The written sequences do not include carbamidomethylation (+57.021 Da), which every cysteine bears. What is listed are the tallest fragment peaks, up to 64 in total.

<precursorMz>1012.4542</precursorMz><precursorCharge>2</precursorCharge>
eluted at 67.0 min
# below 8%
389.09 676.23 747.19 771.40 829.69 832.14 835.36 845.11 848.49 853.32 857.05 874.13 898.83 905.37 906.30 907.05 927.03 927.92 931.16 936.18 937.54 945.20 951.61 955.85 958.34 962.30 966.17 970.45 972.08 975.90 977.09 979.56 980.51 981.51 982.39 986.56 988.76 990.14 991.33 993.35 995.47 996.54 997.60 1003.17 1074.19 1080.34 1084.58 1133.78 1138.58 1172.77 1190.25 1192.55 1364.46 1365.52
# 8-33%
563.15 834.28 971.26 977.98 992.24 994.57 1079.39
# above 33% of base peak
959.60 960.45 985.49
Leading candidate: YFDSFGDLSSASAIM(+15.99)GN(+0.98)PK
How sure: highly likely
Mods: oxidation on M15 and deamidation on N17
Calculated mass: 2022.8881 Da
Mass error: +2.9 ppm
Measured neutral mass: 2022.894 Da
Fragment annotation: 563.15 [y5], 676.23 [y6], 747.19 [y7], 832.14 [b7], 834.28 [y8], 835.36 [y8 isotope], 905.37 [y9], 906.30 [y9 isotope], 945.20 [b8], 992.24 [y10], 993.35 [y10 isotope], 1079.39 [y11], 1080.34 [y11 isotope], 1192.55 [y12], 1364.46 [y14]

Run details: Protease: trypsin. Precursor fragmentation: CID. Fragment tolerance: 0.5 m/z.